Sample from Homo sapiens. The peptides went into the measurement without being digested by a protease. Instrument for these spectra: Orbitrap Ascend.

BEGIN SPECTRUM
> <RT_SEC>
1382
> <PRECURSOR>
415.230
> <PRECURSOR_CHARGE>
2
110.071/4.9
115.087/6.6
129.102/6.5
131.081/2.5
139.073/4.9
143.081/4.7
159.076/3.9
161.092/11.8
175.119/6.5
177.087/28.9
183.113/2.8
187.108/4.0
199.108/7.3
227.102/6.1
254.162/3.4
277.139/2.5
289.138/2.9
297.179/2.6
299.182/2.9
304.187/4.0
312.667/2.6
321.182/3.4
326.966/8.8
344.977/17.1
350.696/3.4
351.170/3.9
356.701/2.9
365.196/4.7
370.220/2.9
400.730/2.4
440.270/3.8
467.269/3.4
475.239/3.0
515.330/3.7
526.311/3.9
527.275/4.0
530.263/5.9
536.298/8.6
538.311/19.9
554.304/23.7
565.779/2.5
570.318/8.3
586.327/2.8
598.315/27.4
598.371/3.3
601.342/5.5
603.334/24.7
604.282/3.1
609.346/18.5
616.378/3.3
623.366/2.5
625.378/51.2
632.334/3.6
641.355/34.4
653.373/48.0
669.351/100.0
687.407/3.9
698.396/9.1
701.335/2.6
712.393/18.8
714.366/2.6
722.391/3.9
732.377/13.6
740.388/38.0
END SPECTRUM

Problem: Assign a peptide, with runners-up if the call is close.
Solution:
#1 AARAPSVSA - very strong, 99%

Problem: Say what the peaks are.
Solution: 115.09 -> a2 | 143.08 -> b2 | 159.08 -> y2-H2O | 177.09 -> y2 | 299.18 -> b3 | 370.22 -> b4 | 467.27 -> b5 | 526.31 -> a6 | 536.30 -> b6-H2O | 554.30 -> b6 | 625.38 -> a7 | 653.37 -> b7 | 722.39 -> b8-H2O